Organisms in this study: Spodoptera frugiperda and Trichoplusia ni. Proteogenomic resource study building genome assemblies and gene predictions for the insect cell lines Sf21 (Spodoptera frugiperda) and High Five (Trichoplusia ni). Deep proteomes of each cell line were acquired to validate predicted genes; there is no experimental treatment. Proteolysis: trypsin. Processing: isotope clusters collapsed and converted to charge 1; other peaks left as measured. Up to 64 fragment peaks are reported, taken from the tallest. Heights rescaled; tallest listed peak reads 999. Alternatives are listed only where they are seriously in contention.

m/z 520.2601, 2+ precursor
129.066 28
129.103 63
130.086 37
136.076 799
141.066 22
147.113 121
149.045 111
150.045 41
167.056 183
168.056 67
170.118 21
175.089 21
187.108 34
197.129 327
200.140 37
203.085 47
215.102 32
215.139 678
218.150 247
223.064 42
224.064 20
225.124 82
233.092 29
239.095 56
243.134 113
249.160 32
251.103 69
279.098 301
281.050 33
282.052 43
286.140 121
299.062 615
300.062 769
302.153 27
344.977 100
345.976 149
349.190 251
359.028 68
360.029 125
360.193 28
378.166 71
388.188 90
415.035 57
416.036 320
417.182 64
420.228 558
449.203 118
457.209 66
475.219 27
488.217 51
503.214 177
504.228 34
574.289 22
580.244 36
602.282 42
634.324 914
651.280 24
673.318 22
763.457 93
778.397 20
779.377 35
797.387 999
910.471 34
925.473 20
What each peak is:
y1 +K: 147.113
y2 +A: 218.150
y3 +M: 349.190
y4 +A: 420.228
y6 +DV: 634.324
y7 +Y: 797.387
y8 +L: 910.471
b2 +EL: 243.134
y1-H2O: 129.103
y1-NH3: 130.086
y2-H2O: 200.140
y7-H2O: 779.377
b2-H2O: 225.124
b3-H2O: 388.188
b4-H2O: 503.214
b5-H2O: 602.282
b6-H2O: 673.318
a2: 215.139
internal AM-CO: 175.089
internal DV-CO: 187.108
internal AM: 203.085
internal DV: 215.102
internal YD-CO: 251.103
internal YD: 279.098
internal DVA: 286.140
internal VAM: 302.153
internal YDV: 378.166
internal DVAM: 417.182
internal YDVA: 449.203
imm(Y): 136.076
Candidates:
1. ELYDVAMAK: very high
Molecular formula: C46H74N10O15S; Theoretical neutral mass: 1038.5056 Da; Mass error: +0.1 ppm; Backbone bonds with an ion: 7 of 8; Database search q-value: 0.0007; Source protein: Protein sel-1 homolog 1 isoform X1 (LOC113504919, A0A7E5WR41); Protein positions: 162-170; Protein's organism: Trichoplusia ni; Precursor neutral mass: 1038.506 Da